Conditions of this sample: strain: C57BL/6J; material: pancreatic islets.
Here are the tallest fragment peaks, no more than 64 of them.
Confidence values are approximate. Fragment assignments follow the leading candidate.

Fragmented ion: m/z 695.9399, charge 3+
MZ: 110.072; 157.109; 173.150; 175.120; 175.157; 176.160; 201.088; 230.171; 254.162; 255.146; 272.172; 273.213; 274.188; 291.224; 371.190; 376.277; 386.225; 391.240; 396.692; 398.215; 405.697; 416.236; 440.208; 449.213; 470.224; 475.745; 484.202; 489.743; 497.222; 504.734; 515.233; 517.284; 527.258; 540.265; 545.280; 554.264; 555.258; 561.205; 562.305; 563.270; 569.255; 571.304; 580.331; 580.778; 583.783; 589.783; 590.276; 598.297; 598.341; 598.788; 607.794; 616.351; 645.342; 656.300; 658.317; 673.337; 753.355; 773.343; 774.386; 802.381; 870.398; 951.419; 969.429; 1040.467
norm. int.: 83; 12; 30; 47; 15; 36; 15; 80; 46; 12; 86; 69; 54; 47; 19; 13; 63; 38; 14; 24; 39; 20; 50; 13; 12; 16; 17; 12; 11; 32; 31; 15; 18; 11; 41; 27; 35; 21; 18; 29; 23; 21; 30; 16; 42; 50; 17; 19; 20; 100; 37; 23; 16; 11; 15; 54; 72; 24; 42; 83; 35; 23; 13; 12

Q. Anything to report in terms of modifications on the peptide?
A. Yes, report a TMT 6/10/11-plex tag on the N-terminus, phosphorylation on S7 and phosphorylation on S13.

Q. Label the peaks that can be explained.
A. [(175.120, "y(1)+ +R"), (272.172, "y(2)+ +P"), (416.236, "b(2)+ +[TMT6plex]-GE"), (545.280, "b(3)+ +E"), (673.337, "b(4)+ +Q"), (802.381, "b(5)+ +E"), (470.224, "b(6)++ +H"), (157.109, "y(1)-H2O+"), (254.162, "y(2)-H2O+"), (255.146, "y(2)-NH3+"), (753.355, "y(7)-H3PO4+"), (504.734, "b(7)-H3PO4++"), (569.255, "b(8)-H3PO4++"), (517.284, "a(3)+"), (645.342, "a(4)+"), (774.386, "a(5)+"), (110.072, "H immonium"), (230.171, "tag ion")]

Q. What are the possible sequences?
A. [TMT6plex]-GEEQEHS[Phospho]EPEEGS[Phospho]PR, 0.99

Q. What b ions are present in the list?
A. b2, b3, b4, b5 and b6.

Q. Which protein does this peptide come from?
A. G patch domain-containing protein 8 (Gpatch8, A2A6A1), residues 1173 to 1187.

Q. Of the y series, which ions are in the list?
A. y1 and y2.